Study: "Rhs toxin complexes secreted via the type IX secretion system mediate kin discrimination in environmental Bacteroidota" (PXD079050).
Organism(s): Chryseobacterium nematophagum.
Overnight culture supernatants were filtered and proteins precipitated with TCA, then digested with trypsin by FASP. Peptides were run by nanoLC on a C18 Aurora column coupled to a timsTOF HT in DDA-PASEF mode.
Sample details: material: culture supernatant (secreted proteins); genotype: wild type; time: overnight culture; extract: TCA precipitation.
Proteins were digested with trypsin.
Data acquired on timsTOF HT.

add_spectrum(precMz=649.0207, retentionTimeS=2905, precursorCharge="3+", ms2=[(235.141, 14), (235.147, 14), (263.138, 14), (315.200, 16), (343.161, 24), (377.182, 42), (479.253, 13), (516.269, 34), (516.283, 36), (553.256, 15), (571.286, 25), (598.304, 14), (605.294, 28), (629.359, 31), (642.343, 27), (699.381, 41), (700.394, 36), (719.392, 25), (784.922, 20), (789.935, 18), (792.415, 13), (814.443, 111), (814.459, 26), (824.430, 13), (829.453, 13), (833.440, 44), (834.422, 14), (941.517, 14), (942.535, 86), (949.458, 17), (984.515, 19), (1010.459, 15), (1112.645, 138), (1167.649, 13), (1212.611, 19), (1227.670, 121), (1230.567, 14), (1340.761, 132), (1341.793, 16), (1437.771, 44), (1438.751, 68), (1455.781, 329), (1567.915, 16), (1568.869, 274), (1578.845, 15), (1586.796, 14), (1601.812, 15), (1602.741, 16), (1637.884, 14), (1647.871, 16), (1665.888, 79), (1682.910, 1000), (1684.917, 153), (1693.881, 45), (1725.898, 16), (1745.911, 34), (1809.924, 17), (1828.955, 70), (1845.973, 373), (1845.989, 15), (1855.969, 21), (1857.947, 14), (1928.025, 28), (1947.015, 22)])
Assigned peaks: 315.200 = y3+ +APK | 516.283 = y5+ +SN | 629.359 = y6+ +L | 700.394 = y7+ +A | 814.443 = y8+ +N | 942.535 = y9+ +K | 1112.645 = y11+ +GL | 1227.670 = y12+ +N[Deamidated] | 1340.761 = y13+ +I | 1455.781 = y14+ +D | 1568.869 = y15+ +L | 1682.910 = y16+ +N | 1845.973 = y17+ +Y | 263.138 = b2+ +VY | 377.182 = b3+ +N | 605.294 = b5+ +LD | 1437.771 = y14-H2O+ | 1438.751 = y14-NH3+ | 719.392 = y14-H2O++ | 1665.888 = y16-NH3+ | 833.440 = y16-NH3++ | 1828.955 = y17-NH3+ | 235.141 = a2+ | 343.161 = int(NLD)
Hits: {"VYNLDIN[Deamidated]GLKNALSNAPK": "secure"}
Mods: deamidation on N7
Chemical formula: C86H141N23O28
Calculated monoisotopic mass: 1944.0316 Da
Error: +4.4 ppm
Neutral mass: 1944.040 Da